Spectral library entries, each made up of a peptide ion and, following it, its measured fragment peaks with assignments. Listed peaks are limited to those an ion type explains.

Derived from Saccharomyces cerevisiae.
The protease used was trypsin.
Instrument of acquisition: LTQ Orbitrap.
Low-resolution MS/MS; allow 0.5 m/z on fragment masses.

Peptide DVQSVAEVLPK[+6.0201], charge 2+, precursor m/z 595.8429
187.2 7 a2
343.2 8 b3
363.3 40 y3
430.3 5 b4
462.5 9 y4
479.9 10 y9-18^2
488.8 53 y9^2
529.2 31 b5
573.4 5 y5-18
574.5 7 y5-17
586.7 84 prec-18^2
662.5 100 y6
711.3 8 b7-18
729.3 5 b7
761.6 13 y7
828.4 44 b8
848.6 19 y8
976.7 19 y9
Match confidence: high, 98%